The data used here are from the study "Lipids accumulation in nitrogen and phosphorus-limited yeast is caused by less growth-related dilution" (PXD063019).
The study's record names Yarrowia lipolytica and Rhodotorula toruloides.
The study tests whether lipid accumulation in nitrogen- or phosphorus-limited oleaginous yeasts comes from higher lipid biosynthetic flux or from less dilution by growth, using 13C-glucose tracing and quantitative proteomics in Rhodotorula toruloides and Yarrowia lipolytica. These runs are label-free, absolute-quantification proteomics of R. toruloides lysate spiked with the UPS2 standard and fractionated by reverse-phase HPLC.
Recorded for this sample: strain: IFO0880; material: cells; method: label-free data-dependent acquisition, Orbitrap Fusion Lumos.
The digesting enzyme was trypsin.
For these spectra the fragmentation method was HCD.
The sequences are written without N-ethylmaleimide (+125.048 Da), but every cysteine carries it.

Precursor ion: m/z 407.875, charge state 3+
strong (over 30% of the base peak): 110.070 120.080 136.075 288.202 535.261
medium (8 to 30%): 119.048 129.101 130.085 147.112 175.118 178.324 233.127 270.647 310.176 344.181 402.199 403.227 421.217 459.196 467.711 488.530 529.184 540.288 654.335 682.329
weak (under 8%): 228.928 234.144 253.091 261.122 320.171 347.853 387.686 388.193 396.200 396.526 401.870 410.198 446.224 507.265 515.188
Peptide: RYTNFHDIR
Assignment confidence: 99%
PTMs: none
Calculated mass: 1220.6051 Da
Matched intensity: 77%
Bonds covered: 7 of 8
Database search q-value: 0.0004
Neutral mass: 1220.603 Da
Labelled peaks: 175.118 y1; 288.202 y2; 403.227 y3; 540.288 y4; 270.647 y4 2+; 344.181 y5 2+; 320.171 b2; 421.217 b3; 535.261 b4; 682.329 b5; 410.198 b6 2+; 467.711 b7 2+; 459.196 b7-NH3 2+; 507.265 a4; 654.335 a5; 401.870 prec-H2O 3+; 402.199 prec-NH3 3+; 253.091 int(HD); 110.070 imm H; 120.080 imm F; 136.075 imm Y